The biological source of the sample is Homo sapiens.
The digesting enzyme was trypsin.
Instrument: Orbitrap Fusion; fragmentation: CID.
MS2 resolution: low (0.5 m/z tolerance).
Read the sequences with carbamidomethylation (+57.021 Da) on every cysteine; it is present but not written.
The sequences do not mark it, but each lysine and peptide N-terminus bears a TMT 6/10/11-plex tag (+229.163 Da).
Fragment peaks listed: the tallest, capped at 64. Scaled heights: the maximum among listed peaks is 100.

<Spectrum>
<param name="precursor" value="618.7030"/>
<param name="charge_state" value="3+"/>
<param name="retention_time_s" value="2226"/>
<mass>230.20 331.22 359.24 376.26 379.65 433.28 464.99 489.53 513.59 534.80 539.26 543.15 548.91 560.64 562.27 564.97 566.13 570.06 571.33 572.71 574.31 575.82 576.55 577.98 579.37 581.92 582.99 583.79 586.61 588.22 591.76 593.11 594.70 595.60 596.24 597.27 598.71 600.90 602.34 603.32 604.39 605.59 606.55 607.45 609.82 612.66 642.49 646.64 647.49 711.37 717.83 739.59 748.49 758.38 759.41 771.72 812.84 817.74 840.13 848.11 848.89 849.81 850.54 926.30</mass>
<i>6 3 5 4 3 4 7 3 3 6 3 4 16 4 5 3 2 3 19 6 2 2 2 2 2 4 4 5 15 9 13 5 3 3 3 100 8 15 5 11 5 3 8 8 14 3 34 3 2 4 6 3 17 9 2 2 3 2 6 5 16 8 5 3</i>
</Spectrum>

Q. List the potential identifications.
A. EPDKPAPVEGK (prob. 99%)

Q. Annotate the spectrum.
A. y1 376.26; y2 433.28; y3 562.27; y5 758.38; y8(2+) 642.49; y10(2+) 748.49; b3 571.33; b6(2+) 548.91; b7(2+) 597.27; b7-H2O(2+) 588.22; y5 isotope 759.41

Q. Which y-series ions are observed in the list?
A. y1, y2, y3, y5, y8 and y10.

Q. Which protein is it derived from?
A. Reticulon-1 (RTN1, Q16799), residues 238 to 248.

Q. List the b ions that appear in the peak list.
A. b3, b6 and b7.